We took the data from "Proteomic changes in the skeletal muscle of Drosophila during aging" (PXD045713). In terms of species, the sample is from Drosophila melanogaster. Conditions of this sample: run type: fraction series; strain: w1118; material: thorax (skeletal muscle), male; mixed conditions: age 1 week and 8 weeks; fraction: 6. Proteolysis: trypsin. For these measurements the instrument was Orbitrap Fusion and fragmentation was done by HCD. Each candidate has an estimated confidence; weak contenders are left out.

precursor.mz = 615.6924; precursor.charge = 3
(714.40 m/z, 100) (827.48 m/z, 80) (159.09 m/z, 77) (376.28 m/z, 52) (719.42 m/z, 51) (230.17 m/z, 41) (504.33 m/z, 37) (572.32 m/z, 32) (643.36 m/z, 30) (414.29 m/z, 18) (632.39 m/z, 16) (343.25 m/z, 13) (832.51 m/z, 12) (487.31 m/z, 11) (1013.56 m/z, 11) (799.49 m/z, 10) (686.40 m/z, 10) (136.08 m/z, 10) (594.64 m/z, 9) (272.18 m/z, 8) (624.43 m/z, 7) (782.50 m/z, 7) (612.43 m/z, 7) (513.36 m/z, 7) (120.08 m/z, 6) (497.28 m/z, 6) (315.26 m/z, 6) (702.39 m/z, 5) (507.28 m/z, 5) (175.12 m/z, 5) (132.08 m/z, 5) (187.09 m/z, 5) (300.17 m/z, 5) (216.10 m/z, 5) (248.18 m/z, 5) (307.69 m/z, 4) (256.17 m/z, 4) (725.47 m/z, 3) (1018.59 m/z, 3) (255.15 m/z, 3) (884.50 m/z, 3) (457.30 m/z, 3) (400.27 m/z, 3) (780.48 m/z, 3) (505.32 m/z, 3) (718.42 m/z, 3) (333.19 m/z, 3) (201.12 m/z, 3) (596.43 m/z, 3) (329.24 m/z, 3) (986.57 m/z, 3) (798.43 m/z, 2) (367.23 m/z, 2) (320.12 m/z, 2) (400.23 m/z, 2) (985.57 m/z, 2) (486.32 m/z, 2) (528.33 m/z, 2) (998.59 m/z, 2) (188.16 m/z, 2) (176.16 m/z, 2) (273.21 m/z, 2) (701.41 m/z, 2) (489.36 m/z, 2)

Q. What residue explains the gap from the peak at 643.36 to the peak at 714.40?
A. The step is 71.04; alanine (A) has residue mass 71.04 and matches it.

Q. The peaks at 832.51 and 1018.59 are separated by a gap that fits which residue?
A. Between the peaks lies a gap of 186.08, matching tryptophan (W), for which the residue mass is 186.08.

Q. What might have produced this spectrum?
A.
1. [TMT6plex]-INDAAIWLSQQK[TMT6plex], confident

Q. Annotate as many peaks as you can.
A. imm(W) (159.09), int(LS) (201.12), int(SQ) (216.10), cleaved tag (230.17), int(IW-CO) (272.18), int(IW) (300.17), a1 (315.26), b1 (343.25), y1 (376.28), b2 (457.30), y2-H2O (486.32), y2-NH3 (487.31), y2 (504.33), b3 (572.32), y3 (632.39), b4 (643.36), a5 (686.40), y4-H2O (701.41), y4-NH3 (702.39), b5 (714.40), y4 (719.42), a6 (799.49), b6 (827.48), y5 (832.51), a7 (985.57), a7 iso1 (986.57), b7 (1013.56), y6 (1018.59)

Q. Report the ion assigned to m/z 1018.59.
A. The ion at m/z 1018.59 is y6, corresponding to the last 6 residues (WLSQQK), charge 1+.

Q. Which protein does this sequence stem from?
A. Intermembrane lipid transfer protein Vps13D (Vps13D, Q9VU08), residues 2324 to 2335.